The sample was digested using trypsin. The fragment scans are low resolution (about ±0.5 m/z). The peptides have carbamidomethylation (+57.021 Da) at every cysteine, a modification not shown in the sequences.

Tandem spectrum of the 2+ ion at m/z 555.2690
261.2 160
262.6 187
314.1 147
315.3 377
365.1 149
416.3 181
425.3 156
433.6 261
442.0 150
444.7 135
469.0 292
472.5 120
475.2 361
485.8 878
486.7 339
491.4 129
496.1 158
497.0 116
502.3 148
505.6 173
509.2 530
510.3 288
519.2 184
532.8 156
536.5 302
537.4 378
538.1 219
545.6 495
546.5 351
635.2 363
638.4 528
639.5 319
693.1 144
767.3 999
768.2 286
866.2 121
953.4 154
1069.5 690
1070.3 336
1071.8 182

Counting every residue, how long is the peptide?
10 residues.

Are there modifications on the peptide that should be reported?
No, nothing to report.

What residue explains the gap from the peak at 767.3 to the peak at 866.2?
A residue mass of 99.1, that of valine (V), matches the observed gap of 98.9.

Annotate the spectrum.
ion	m/z
y4	475.2
y5 +Y	638.4
y6 +E	767.3
y7 +V	866.2
b6	635.2
y6 isotope	768.2

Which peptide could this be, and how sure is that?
{"ATAVEYGQDR": "98%"}